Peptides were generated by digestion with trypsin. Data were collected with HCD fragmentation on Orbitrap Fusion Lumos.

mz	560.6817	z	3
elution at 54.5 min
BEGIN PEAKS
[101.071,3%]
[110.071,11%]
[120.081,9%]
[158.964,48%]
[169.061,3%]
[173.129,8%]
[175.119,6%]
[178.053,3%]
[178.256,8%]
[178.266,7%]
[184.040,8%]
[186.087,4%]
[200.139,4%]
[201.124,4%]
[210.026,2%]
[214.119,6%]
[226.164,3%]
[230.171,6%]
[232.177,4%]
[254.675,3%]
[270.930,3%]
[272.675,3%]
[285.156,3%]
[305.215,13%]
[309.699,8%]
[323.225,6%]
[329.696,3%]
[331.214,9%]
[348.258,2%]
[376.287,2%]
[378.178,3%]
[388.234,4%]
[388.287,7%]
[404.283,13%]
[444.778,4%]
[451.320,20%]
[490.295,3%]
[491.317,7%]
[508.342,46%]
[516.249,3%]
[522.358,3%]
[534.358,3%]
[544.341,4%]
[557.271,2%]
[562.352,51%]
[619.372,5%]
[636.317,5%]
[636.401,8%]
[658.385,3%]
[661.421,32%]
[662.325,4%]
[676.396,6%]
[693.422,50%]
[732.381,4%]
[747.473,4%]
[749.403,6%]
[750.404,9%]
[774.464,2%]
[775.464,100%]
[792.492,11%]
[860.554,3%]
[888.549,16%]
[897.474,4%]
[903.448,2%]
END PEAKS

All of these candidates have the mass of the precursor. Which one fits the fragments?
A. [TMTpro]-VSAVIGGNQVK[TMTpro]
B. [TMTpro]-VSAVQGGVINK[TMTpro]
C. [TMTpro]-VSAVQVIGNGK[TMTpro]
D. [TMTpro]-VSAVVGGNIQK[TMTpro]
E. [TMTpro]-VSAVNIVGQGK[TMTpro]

Candidate E: [TMTpro]-VSAVNIVGQGK[TMTpro]. A count of matched b and y ions gives 8 for A, 6 for B, 10 for C, 6 for D and 13 for E.

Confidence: 0.99
Fragment ions: b5 775.464, b3 562.352, y4 693.422, y2 508.342, b4 661.421, y1 451.320, b6 888.549, tag ion 305.215, b1 404.283, y5 792.492, y3 636.401, b2 491.317, y4-NH3 676.396, internal VN 214.119, y3-NH3 619.372, a5 747.473, y5-NH3 2+ 388.234, b3-H2O 544.341, y6-NH3 2+ 444.778, internal GQ 186.087, y1 2+ 226.164, a3 534.358, internal AVN 285.156, a6 860.554, immonium Q 101.071, y2 2+ 254.675, a1 376.287